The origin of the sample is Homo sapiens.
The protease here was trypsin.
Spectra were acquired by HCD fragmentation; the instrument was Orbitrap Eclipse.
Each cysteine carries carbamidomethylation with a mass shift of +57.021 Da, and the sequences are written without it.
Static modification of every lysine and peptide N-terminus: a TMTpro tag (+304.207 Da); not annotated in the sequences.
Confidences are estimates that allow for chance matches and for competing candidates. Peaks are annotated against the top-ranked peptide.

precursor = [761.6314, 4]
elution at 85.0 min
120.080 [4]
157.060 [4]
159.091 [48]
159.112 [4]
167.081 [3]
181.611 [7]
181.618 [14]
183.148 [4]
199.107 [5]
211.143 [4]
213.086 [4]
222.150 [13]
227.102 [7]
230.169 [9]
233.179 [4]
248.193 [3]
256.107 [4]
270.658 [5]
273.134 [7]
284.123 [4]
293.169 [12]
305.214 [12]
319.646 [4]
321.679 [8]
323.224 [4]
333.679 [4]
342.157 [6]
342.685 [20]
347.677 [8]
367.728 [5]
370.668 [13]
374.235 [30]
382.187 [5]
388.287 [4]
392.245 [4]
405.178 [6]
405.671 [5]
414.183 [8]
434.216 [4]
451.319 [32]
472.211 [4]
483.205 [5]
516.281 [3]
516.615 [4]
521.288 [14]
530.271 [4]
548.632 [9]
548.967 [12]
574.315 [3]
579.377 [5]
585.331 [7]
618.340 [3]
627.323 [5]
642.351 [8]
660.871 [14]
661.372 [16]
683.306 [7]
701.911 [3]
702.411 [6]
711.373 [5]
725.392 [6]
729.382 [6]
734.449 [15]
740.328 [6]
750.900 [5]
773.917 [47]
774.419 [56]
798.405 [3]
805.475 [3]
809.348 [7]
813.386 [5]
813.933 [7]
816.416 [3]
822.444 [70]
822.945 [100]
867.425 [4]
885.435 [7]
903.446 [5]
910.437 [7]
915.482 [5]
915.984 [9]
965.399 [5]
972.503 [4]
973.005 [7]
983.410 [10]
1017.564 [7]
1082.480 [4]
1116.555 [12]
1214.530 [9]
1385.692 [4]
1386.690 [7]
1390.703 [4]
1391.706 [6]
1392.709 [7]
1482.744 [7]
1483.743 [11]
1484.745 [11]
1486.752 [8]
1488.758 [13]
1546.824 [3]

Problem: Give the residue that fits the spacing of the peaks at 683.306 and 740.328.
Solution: A residue mass of 57.021, that of glycine (G), matches the observed gap of 57.022.

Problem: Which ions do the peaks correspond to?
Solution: 120.08 (imm. F) | 159.09 (imm. W) | 284.12 (int. PGE) | 305.21 (cleaved tag) | 367.73 (y3²⁺) | 451.32 (y1) | 472.21 (b1) | 516.28 (y10³⁺) | 516.62 (y10³⁺ 13C) | 530.27 (int. PEFR) | 548.63 (y11³⁺) | 548.97 (y11³⁺ 13C) | 585.33 (b3-H3PO4) | 627.32 (int. PPEFR) | 642.35 (b4-H3PO4) | 660.87 (y8²⁺) | 661.37 (y8²⁺ 13C) | 683.31 (b3) | 725.39 (y9²⁺) | 729.38 (b5-H3PO4) | 734.45 (y3) | 740.33 (b4) | 773.92 (y10²⁺) | 774.42 (y10²⁺ 13C) | 809.35 (b5-H2O) | 813.93 (y11-NH3²⁺) | 816.42 (b6-H3PO4) | 822.44 (y11²⁺) | 822.95 (y11²⁺ 13C) | 903.45 (b7-H3PO4) | 915.48 (y12²⁺) | 915.98 (y12²⁺ 13C) | 972.50 (y13²⁺) | 973.01 (y13²⁺ 13C) | 983.41 (b7-H2O) | 1017.56 (y6) | 1082.48 (b8-H2O) | 1116.56 (b9-H3PO4) | 1214.53 (b9) | 1546.82 (y10)

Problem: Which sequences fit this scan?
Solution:
- S[Phospho]PNGSSSVNWPPEFRPGEPWK (confident, 99%)